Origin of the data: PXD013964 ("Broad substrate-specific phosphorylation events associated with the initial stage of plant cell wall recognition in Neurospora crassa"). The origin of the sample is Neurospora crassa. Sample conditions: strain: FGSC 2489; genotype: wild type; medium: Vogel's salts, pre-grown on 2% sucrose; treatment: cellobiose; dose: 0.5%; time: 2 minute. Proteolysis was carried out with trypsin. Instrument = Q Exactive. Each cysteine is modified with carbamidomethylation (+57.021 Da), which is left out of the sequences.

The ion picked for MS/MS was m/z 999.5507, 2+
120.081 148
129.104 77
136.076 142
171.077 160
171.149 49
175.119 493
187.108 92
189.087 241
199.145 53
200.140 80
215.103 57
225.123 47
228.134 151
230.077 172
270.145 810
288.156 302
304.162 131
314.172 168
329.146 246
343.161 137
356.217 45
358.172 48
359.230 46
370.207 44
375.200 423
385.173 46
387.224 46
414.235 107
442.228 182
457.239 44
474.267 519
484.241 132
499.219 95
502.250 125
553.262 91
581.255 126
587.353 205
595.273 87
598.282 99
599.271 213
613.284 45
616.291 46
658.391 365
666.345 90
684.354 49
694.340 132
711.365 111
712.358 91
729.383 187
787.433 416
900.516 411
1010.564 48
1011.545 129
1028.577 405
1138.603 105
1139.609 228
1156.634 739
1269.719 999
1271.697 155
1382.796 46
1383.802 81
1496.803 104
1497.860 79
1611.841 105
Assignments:
y1 +R 175.119
y2 +E 304.162
y3 +A 375.200
y4 +V 474.267
y5 +I 587.353
y6 +A 658.391
y7 +E 787.433
y8 +I 900.516
y9 +Q 1028.577
y10 +Q 1156.634
y11 +I 1269.719
y12 +I 1382.796
b2 +TS 189.087
b3 +V 288.156
b4 +V 387.224
b5 +D 502.250
b6 +N 616.291
b7 +I 729.383
y3-NH3 358.172
y4-NH3 457.239
y9-H2O 1010.564
y9-NH3 1011.545
y10-NH3 1139.609
b2-H2O 171.077
b3-H2O 270.145
b5-H2O 484.241
b6-H2O 598.282
b6-NH3 599.271
b7-H2O 711.365
b7-NH3 712.358
a4 359.230
int. VV-CO 171.149
int. SV 187.108
int. VV 199.145
int. NI-CO 200.140
int. VD 215.103
int. NI 228.134
int. DN 230.077
int. VVD 314.172
int. VDN 329.146
int. DNI 343.161
int. IQQ 370.207
int. VDNI 442.228
Plausible peptides:
  TSVVDNIIQQIEAIVAER (almost certain, 99%)
Modifications: none | Formula: C86H148N24O30 | Calculated mass: 1997.0793 Da | Precursor mass error: +3.8 ppm | Share of listed intensity explained: 83% | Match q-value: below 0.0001 | Protein match: RNA binding effector protein Scp160 (NCU03897, V5IM50) | Residues: 1000-1017 | Organism: Neurospora crassa | Order not shown by the fragments: T1-S2